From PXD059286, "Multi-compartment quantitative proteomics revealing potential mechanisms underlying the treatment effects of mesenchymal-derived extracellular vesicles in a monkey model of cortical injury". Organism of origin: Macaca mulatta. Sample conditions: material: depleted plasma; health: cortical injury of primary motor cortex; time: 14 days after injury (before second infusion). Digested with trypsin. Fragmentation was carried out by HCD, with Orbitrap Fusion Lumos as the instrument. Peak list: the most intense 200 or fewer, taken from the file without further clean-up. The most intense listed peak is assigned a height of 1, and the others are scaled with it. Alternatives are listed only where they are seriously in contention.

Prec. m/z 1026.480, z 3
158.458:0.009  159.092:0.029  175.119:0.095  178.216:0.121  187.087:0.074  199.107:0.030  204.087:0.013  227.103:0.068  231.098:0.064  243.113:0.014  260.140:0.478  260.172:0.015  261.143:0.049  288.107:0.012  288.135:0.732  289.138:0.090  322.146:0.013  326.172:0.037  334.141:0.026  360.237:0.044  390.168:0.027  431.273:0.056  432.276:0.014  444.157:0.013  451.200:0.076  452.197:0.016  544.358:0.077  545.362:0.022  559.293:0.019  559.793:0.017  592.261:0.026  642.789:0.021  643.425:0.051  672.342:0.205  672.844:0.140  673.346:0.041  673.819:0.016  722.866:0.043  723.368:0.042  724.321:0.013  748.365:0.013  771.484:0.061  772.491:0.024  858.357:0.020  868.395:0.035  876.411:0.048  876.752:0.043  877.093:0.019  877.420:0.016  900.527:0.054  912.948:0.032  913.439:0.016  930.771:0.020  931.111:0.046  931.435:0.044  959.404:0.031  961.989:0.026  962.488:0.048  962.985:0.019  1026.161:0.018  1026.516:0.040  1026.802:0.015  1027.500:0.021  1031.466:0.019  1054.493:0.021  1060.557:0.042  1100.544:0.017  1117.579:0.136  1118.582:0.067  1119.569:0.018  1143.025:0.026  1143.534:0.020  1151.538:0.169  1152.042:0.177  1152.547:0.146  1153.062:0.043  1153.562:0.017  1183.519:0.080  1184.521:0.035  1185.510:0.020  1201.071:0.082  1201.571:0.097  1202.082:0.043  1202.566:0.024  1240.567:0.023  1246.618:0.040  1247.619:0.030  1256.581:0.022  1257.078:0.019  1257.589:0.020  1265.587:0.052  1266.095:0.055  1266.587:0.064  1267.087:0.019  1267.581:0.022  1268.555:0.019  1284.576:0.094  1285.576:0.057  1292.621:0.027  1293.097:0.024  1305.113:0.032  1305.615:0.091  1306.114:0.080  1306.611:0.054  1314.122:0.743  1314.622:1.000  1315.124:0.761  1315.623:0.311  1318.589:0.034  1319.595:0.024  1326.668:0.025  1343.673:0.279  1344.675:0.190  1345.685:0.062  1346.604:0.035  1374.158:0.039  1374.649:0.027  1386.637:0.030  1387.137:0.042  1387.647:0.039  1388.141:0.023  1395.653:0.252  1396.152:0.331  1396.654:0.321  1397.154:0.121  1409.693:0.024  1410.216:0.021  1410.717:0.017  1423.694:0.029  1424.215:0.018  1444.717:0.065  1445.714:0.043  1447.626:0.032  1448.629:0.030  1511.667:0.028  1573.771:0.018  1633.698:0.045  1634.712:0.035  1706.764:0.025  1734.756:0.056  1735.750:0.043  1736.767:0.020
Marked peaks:
1314.62	y22^2 isotope
1315.12	y22^2 2nd isotope
1314.12	y22^2
288.14	b2
260.14	a2
1396.15	y23^2 isotope
1396.65	y23^2 2nd isotope
1315.62	y22^2 3rd isotope
1343.67	y12
1395.65	y23^2
672.34	y12^2
1344.68	y12 isotope
1152.04	y19^2 isotope
1151.54	y19^2
1152.55	y19^2 2nd isotope
672.84	y12^2 isotope
1117.58	y10
1397.15	y23^2 3rd isotope
1201.57	y20^2 isotope
175.12	y1
1305.62	y22-NH3^2
289.14	b2 isotope
1201.07	y20^2
1306.11	y22-NH3^2 isotope
544.36	y5
451.20	b3
227.10	int. PE
1118.58	y10 isotope
1444.72	y13
1266.59	y21^2 2nd isotope
231.10	int. ET
1345.69	y12 2nd isotope
771.48	y7
431.27	y4
1734.76	b13
1266.10	y21^2 isotope
900.53	y8
1306.61	y22-NH3^2 2nd isotope
1265.59	y21^2
643.43	y6
261.14	a2 isotope
876.41	y22^3
931.11	y23^3 isotope
1633.70	b12
360.24	y3
1735.75	b13 isotope
1202.08	y20^2 2nd isotope
1445.71	y13 isotope
722.87	y13^2
876.75	y22^3 isotope
1387.14	y23-H2O^2 isotope
1060.56	y9
723.37	y13^2 isotope
673.35	y12^2 2nd isotope
1246.62	y11
1387.65	y23-H2O^2 2nd isotope
326.17	int. PEV
1634.71	b12 isotope
1318.59	b10
1305.11	y22-H2O^2
199.11	int. TP
1386.64	y23-H2O^2
1247.62	y11 isotope
159.09	immonium W
390.17	int. YPE
1143.03	y19-NH3^2
1706.76	a13
772.49	y7 isotope
1319.60	b10 isotope
1388.14	y23-H2O^2 3rd isotope
1256.58	y21-H2O^2
545.36	y5 isotope
1736.77	b13 2nd isotope
1143.53	y19-NH3^2 isotope
858.36	int. PRC(cam)EWE
930.77	y23^3
1257.59	y21-H2O^2 2nd isotope
1257.08	y21-H2O^2 isotope
1267.09	y21^2 3rd isotope
877.09	y22^3 2nd isotope
559.29	y10^2
1573.77	y14
1100.54	y10-NH3
559.79	y10^2 isotope
877.42	y22^3 3rd isotope
432.28	y4 isotope
444.16	int. PEGC(cam)
Best match: TWYPEVPRC(cam)EWETPEGC(cam)EQVLAGKR
Reliability: near certain
Mods: carbamidomethylation on C9 and carbamidomethylation on C17; Elemental formula: C135H201N37O42S2; Cleavages seen: 19 of 24; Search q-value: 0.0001